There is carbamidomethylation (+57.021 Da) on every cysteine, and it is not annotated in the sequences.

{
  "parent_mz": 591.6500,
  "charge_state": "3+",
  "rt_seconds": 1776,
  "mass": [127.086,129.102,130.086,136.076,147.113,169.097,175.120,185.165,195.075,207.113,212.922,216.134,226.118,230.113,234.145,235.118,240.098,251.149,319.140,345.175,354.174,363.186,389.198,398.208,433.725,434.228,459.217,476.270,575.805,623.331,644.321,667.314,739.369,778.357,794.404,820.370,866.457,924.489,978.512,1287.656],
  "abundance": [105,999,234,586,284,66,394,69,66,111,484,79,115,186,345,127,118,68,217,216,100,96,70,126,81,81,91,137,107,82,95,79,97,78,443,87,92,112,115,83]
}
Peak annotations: [(147.113, "y1 +K"), (234.145, "y2 +S"), (363.186, "y3 +E"), (476.270, "y4 +L"), (623.331, "y5 +F"), (794.404, "y7 +GN"), (978.512, "y9 +AI"), (398.208, "b7++"), (866.457, "b8 +A"), (433.725, "b8++"), (575.805, "b11++ +IGN"), (129.102, "y1-H2O"), (130.086, "y1-NH3"), (216.134, "y2-H2O"), (345.175, "y3-H2O"), (226.118, "b2-NH3"), (354.174, "b6-NH3++"), (389.198, "b7-H2O++"), (230.113, "internal SAA"), (319.140, "internal GNF"), (434.228, "b8++ 13C")]
Candidate sequences:
1. KNKEHSAAIGNFLESK: high, 99%
Elemental formula: C77H125N23O25
Theoretical neutral mass: 1771.9217 Da
Share of listed intensity explained: 59%
Backbone bonds with an ion: 8 of 15
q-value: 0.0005
Organism: Dreissena polymorpha

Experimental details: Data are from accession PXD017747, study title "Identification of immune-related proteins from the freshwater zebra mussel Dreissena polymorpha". Taxonomy: Dreissena polymorpha. Proteins were cut into peptides with trypsin. Spectra were acquired on Q Exactive HF.